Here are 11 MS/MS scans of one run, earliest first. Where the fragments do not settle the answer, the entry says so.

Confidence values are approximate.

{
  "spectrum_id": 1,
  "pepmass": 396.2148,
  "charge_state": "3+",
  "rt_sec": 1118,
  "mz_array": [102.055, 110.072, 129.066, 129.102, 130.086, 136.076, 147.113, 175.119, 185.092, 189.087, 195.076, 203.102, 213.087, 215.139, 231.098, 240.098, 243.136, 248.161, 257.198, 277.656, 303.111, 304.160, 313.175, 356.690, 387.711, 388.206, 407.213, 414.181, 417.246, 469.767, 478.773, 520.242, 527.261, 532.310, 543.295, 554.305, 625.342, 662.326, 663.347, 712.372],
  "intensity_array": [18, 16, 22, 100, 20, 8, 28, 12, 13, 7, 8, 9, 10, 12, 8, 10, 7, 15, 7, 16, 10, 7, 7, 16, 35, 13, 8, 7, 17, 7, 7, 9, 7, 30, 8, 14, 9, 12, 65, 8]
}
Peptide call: no reliable match

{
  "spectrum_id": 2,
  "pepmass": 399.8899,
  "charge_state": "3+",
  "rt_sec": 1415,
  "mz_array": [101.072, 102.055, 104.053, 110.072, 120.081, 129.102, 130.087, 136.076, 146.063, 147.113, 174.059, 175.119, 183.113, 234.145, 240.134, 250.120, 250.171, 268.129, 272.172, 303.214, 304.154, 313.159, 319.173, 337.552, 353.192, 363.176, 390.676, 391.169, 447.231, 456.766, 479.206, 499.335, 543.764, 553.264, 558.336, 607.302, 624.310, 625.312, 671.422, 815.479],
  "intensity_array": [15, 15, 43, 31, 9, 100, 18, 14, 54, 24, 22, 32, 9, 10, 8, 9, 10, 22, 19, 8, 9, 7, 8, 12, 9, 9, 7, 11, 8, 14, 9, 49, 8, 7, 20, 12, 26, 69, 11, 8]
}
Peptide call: (+27.99)-EKPSTQPVKR
Conf.: 70%
Alternatives: EK(+27.99)PSTQPVKR, 15%
Peak identities (first sequence): 101.072 = imm Q; 102.055 = imm E; 175.119 = y1; 250.171 = y4^2; 268.129 = b2-H2O; 303.214 = y2; 456.766 = y8^2; 499.335 = y4; 553.264 = b5-H2O; 815.479 = y7

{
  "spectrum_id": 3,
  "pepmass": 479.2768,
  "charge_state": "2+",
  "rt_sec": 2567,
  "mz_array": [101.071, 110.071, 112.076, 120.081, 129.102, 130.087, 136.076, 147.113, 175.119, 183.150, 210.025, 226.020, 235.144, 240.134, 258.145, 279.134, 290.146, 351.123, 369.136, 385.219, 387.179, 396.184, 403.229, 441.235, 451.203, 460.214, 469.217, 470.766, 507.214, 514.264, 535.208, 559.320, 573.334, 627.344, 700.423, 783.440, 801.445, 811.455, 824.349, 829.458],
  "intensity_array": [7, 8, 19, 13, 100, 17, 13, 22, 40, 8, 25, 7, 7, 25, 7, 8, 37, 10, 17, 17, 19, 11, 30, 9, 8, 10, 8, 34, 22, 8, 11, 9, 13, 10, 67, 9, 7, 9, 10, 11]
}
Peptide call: RLDELK(+27.99)R
Conf.: 90%
Peak identities: 175.119 = y1; 385.219 = b3; 470.766 = p-NH3^2; 514.264 = b4; 573.334 = y4; 627.344 = b5; 783.440 = b6; 801.445 = y6

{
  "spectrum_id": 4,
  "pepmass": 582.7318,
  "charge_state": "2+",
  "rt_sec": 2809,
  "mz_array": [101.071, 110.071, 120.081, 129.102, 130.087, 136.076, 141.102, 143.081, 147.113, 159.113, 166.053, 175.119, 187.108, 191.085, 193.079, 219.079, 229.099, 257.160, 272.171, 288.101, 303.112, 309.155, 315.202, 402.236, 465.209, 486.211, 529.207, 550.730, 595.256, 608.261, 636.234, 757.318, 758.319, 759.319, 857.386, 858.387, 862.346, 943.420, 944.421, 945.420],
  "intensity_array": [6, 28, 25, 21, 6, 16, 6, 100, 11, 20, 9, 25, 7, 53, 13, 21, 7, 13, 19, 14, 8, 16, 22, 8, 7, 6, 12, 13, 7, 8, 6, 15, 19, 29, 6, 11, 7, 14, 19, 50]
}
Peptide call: none found

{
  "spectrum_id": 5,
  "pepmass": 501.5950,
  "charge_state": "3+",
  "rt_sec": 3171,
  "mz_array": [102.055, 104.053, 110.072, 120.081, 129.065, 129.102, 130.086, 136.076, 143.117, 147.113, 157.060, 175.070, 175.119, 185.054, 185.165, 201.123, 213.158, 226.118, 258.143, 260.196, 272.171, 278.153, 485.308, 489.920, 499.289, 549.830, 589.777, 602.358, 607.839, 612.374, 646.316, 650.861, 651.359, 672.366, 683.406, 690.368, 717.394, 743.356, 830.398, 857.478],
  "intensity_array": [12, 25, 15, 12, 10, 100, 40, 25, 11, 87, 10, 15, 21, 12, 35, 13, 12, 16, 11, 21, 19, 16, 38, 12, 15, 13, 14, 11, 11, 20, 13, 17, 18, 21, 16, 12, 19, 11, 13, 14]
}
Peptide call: (+27.99)-SSSDLKDKEPQLK
Conf.: 70%
Alternatives: S(+27.99)SSDLKDKEPQLK, 5%; SS(+27.99)SDLKDKEPQLK, 5%; SSS(+27.99)DLKDKEPQLK, 5%
Peak identities (first sequence): 102.055 = imm E; 129.102 = y1-H2O; 130.086 = y1-NH3; 147.113 = y1; 175.070 = a2; 185.054 = b2-H2O; 260.196 = y2; 485.308 = y4; 549.830 = y9^2; 650.861 = y11^2; 651.359 = y11^2 isotope; 857.478 = y7

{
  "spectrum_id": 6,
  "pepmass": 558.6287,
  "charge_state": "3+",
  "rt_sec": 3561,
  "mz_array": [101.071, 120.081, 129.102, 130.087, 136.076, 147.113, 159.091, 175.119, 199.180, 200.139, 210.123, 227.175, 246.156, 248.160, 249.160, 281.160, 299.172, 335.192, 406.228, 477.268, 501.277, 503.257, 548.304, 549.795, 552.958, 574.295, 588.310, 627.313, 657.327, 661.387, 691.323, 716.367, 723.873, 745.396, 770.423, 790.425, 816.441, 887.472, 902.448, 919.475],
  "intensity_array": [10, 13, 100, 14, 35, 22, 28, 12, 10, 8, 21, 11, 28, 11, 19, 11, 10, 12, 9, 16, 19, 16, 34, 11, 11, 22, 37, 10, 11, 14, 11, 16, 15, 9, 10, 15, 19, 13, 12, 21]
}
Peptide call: (+27.99)-AKAEQAKEEIAAASTK
Conf.: 85%
Peak identities: 101.071 = imm Q; 129.102 = y1-H2O; 130.087 = y1-NH3; 147.113 = y1; 200.139 = a2; 210.123 = b2-H2O; 248.160 = y2; 281.160 = b3-H2O; 299.172 = b3; 335.192 = y3; 406.228 = y4; 477.268 = y5; 548.304 = y6; 552.958 = p-NH3^3; 627.313 = b6; 661.387 = y7; 723.873 = y14^2; 790.425 = y8; 902.448 = y9-NH3; 919.475 = y9

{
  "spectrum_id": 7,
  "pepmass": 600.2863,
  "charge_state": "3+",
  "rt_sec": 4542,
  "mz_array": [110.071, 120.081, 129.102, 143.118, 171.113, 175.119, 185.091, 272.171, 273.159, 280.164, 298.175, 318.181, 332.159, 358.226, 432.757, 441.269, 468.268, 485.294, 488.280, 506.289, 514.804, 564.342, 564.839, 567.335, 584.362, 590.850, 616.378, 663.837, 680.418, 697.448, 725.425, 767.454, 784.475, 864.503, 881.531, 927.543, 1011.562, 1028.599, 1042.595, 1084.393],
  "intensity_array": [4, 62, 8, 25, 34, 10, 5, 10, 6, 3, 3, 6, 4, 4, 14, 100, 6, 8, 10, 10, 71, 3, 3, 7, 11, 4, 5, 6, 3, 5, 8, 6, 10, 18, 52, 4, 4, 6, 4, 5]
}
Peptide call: (+27.99)-DDTLHETEDVKEAIR
Conf.: 20%
Alternatives: DDT(+27.99)LHETEDVKEAIR, 10%
Peak identities (first sequence): 110.071 = imm H; 175.119 = y1; 358.226 = y6^2; 488.280 = y4; 616.378 = y5; 663.837 = y11^2; 1084.393 = b9

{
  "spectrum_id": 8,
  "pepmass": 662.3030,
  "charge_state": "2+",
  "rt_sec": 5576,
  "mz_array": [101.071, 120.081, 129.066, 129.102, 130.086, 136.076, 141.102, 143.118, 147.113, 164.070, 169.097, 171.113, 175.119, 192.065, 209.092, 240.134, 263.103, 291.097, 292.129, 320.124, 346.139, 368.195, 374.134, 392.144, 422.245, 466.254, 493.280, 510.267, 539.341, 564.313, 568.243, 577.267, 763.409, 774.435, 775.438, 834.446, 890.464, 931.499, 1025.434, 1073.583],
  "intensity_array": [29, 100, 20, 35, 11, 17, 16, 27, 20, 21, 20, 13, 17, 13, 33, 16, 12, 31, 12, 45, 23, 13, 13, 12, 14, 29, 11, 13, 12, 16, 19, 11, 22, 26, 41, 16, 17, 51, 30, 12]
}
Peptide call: GLQGS(+27.99)FEELC(+57.02)R
Conf.: 40%
Peak identities: 101.071 = imm Q; 120.081 = imm F; 143.118 = a2; 171.113 = b2; 175.119 = y1; 320.124 = GS(+27.99)F internal; 374.134 = S(+27.99)FE-H2O internal; 392.144 = S(+27.99)FE internal; 568.243 = y9-H2O^2; 577.267 = y4; 1025.434 = y8

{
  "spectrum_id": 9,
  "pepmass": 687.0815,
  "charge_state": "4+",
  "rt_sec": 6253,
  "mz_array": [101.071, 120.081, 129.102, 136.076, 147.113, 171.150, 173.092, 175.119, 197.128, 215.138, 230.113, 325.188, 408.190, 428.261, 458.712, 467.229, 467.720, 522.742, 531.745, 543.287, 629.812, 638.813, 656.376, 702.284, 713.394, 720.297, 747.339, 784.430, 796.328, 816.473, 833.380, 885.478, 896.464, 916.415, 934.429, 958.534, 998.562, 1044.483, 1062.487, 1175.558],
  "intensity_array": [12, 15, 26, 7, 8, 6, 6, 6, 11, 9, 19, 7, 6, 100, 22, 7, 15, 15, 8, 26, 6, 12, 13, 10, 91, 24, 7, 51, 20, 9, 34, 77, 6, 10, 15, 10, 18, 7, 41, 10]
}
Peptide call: unidentified

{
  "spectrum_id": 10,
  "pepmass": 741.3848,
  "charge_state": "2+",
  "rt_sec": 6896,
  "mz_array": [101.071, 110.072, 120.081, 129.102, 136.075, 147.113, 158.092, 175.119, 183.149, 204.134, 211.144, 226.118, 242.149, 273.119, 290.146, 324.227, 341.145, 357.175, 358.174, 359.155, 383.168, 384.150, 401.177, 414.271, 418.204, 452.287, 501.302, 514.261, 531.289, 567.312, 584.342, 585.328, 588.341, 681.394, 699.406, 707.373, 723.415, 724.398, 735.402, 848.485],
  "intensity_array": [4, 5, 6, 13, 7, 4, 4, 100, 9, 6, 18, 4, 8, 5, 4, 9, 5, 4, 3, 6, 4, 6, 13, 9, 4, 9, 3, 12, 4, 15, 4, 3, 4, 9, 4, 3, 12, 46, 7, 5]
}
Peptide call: (+27.99)-SKDFQLFSSPLGK
Conf.: 35%
Peak identities: 101.071 = imm Q; 120.081 = imm F; 129.102 = y1-H2O; 147.113 = y1; 204.134 = y2; 226.118 = b2-H2O; 341.145 = b3-H2O; 359.155 = b3; 414.271 = y4; 501.302 = y5; 735.402 = y7; 848.485 = y8

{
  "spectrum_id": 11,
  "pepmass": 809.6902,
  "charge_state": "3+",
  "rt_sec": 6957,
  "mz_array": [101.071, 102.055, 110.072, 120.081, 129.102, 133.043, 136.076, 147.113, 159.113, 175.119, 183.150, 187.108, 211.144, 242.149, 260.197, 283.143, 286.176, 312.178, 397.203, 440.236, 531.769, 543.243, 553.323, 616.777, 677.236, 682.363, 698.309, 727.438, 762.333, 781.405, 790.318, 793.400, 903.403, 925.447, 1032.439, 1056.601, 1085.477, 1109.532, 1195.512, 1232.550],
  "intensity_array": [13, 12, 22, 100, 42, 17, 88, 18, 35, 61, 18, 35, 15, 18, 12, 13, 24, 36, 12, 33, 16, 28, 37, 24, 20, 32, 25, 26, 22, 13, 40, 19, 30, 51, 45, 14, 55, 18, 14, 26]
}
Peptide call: LQM(+15.99)C(+47.98)HLLEYFC(+57.02)DQELQHR
Conf.: 85%
Peak identities: 101.071 = imm Q; 102.055 = imm E; 110.072 = imm H; 120.081 = imm F; 133.043 = imm C(cam); 136.076 = imm Y; 175.119 = y1; 242.149 = b2; 312.178 = y2; 397.203 = y6-NH3^2; 440.236 = y3; 543.243 = y8^2; 553.323 = y4; 616.777 = y9^2; 677.236 = b5; 682.363 = y5; 698.309 = y10^2; 790.318 = b6; 793.400 = y6-NH3; 903.403 = b7; 925.447 = y7; 1032.439 = b8; 1085.477 = y8; 1195.512 = b9; 1232.550 = y9

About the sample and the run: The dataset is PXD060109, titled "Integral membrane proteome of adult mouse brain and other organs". Organism of origin: Mus musculus. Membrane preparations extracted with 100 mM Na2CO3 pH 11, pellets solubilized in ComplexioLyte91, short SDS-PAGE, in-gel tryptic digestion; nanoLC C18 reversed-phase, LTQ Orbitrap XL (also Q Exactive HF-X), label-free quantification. Recorded for this sample: genotype: wild type; material: skeletal muscle; extract: integral membrane fraction (carbonate-extracted); time: adult. Protein cleavage by trypsin.